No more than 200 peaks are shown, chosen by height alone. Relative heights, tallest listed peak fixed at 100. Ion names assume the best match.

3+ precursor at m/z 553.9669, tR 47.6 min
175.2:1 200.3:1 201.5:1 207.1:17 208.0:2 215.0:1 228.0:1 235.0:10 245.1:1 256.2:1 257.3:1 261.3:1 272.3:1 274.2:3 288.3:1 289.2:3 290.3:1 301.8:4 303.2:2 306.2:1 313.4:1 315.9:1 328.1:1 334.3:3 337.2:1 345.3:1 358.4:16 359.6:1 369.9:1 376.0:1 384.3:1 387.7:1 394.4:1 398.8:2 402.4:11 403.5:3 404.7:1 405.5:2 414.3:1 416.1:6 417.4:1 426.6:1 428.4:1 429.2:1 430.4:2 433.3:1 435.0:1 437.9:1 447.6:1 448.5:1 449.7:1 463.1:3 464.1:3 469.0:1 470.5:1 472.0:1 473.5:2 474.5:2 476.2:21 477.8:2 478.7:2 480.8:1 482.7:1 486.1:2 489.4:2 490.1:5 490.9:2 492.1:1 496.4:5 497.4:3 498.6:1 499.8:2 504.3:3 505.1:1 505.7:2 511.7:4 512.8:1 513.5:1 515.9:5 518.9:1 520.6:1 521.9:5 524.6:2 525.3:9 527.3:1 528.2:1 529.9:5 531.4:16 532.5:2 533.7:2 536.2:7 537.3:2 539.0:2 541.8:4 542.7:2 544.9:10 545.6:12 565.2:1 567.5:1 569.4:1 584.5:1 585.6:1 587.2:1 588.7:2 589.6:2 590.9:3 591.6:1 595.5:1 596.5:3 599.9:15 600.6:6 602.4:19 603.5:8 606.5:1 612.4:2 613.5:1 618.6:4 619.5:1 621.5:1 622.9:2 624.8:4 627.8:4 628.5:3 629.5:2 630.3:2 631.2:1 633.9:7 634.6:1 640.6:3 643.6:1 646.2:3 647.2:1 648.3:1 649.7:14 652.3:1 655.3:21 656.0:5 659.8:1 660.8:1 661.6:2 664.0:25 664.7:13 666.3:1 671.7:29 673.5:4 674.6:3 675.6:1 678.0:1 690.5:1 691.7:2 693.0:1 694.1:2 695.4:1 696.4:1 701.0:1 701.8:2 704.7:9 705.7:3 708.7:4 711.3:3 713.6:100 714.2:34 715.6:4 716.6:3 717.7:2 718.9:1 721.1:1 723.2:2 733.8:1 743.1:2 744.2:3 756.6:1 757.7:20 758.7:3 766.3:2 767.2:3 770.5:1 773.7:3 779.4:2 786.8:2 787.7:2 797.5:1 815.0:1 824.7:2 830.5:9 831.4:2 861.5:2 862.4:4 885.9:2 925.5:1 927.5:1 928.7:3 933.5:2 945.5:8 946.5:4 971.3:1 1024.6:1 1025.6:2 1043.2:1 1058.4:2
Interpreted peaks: 207.1 (a2), 235.0 (b2), 303.2 (y2), 334.3 (b3), 358.4 (b6^2 or y6^2), 402.4 (y3), 403.5 (y3 isotope), 476.2 (y12^3), 525.3 (y13^3), 529.9 (b9^2), 531.4 (y4), 532.5 (y4 isotope), 599.9 (y10^2), 602.4 (y5), 603.5 (y5 isotope), 664.0 (y11^2), 713.6 (y12^2), 757.7 (b13^2), 830.5 (b7 or y7), 945.5 (y8 or b8)
Peptide call: SFVQRPDDLAEVRK
Match probability: 99%
Molecular formula: C72H118N22O23; Matched intensity: 40%; Backbone bonds with an ion: 9 of 13; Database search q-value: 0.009; Protein match: Pyruvate kinase (pyk, A0A8I2KID6); Protein positions: 194-207; Protein's organism: Rhizobium leguminosarum; Specificity: one end was not made by the enzyme; Order not fixed by the main ion series: R5-L9

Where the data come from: Conditions of this sample: material: root nodule bacteroids. Proteins were proteolysed with trypsin. Spectra were acquired by CID fragmentation; the instrument was LTQ Orbitrap. Low-resolution MS/MS; allow 0.5 m/z on fragment masses.